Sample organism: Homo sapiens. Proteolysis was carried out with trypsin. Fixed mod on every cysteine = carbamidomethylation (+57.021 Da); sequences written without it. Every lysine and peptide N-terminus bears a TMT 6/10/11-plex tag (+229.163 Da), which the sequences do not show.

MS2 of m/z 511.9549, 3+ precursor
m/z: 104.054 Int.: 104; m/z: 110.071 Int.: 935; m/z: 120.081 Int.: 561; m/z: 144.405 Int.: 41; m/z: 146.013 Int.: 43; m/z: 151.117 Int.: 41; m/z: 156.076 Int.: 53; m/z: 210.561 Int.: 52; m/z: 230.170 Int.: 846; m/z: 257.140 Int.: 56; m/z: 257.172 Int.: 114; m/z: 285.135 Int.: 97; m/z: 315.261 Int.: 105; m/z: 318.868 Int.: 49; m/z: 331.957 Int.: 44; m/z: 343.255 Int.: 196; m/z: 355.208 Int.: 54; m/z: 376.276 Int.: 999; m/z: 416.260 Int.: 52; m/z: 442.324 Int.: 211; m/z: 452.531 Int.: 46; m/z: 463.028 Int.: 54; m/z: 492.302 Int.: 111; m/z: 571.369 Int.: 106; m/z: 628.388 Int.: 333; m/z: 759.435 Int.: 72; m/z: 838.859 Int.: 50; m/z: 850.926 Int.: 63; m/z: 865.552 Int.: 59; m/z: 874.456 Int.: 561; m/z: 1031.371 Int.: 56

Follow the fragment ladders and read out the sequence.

The precursor's neutral mass is 1532.843 Da, given m/z 511.9549 and charge 3+.

b series, read from the N-terminus, beginning at a proton (1.007):
b1 343.255: +342.248 = L/I with the terminal +229.16
b2 442.324: +99.069 = V
b3 571.369: +129.045 = E
b4 628.388: +57.019 = G
b5 759.435: +131.047 = M
b6 874.456: +115.021 = D
Step from the last b ion to MH+ less water: 641.38 = an unassigned stretch

From these steps alone: LVEGMD<641.38>. Mass does not tell L from I, so L stands for either.

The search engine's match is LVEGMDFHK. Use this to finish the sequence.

Gap 641.38 -> FHK[TMT6plex] (641.385)
Peptide mass: 1532.843 Da (calculated).

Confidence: secure
Annotation: 376.276 y1, 257.172 y2^2, 343.255 b1, 442.324 b2, 571.369 b3, 628.388 b4, 759.435 b5, 874.456 b6, 315.261 a1, 257.140 internal FH-CO, 285.135 internal FH, 104.054 imm. M, 110.071 imm. H, 120.081 imm. F, 230.170 intact tag